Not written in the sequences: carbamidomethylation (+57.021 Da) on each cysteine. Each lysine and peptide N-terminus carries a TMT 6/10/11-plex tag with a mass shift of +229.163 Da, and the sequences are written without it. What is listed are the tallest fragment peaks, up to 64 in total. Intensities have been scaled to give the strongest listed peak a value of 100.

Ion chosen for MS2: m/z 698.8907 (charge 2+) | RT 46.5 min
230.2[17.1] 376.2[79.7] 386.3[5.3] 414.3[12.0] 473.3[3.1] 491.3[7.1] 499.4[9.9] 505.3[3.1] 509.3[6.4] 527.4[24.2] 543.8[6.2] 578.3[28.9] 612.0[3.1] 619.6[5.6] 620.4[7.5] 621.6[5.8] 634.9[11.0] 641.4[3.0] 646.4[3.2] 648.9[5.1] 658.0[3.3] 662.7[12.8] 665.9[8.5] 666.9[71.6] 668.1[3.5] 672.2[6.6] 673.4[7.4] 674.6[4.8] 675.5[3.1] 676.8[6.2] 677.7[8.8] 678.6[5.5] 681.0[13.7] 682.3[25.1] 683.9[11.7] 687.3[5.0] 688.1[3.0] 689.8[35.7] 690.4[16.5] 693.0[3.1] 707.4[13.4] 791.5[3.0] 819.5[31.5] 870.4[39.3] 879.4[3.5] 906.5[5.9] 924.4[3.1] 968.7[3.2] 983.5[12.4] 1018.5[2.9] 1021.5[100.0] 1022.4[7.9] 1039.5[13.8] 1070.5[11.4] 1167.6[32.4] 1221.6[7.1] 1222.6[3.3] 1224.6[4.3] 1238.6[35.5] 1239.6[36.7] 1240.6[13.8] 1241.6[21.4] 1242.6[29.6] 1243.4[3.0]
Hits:
- PSLYESDK | 0.99
Calculated monoisotopic mass: 1395.7651 Da
Precursor mass error: +1.2 ppm
Intensity explained: 46%
Protein: Alsin (ALS2, Q96Q42)
Location: 1266-1273
Protein's organism: Homo sapiens
Stretches of unproven order: none
Fragment annotation:
376.2 y1
491.3 y2
578.3 y3
707.4 y4
870.4 y5
983.5 y6
1070.5 y7
414.3 b2
527.4 b3
819.5 b5
906.5 b6
1021.5 b7
473.3 y2-H2O
509.3 b3-H2O
386.3 a2
499.4 a3
791.5 a5
689.8 precursor-H2O²⁺
1022.4 b7 13C

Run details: Species: Homo sapiens. The sample: run type: fraction series; strain: Jurkat; material: cells; health: T-cell acute lymphoblastic leukemia cell line; time: 4 hours; tmt channels: vehicle (DMSO) x3, ALV1 1 µM, ALV2 1 µM; fraction: 2. Enzyme used for proteolysis: trypsin. Instrument: Orbitrap Fusion Lumos; fragmentation: CID. The fragment scans are low resolution (about ±0.5 m/z).